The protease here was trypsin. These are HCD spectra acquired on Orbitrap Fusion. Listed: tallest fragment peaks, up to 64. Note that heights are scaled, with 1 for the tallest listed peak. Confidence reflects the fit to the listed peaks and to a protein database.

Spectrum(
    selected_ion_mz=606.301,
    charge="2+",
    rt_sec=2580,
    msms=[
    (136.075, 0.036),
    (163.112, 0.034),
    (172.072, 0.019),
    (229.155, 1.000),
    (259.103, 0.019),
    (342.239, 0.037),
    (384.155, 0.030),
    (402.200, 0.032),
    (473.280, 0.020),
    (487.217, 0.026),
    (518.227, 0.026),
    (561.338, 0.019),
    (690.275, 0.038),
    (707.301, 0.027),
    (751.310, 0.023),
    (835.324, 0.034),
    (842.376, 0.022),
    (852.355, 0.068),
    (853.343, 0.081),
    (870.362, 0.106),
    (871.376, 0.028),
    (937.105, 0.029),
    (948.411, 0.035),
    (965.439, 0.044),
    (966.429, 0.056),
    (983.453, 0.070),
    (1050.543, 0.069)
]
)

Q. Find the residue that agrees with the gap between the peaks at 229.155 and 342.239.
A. The two peaks differ by 113.084; this matches leucine or isoleucine (L/I), residue mass 113.084.

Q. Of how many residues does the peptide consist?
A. Peptide length = 11 residues.

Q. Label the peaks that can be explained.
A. y2 +PL at 229.155; y3 +L at 342.239; b2 +NG at 172.072; b3 +S at 259.103; b5 +LD at 487.217; b7 +YG at 707.301; b8 +Y at 870.362; b9 +L at 983.453; b7-NH3 at 690.275; b8-H2O at 852.355; b8-NH3 at 853.343; b9-H2O at 965.439; b9-NH3 at 966.429; internal YGY at 384.155; Y immonium at 136.075

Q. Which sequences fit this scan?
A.
- NGSLDYGYLPL (0.99)

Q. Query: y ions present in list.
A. y2 and y3.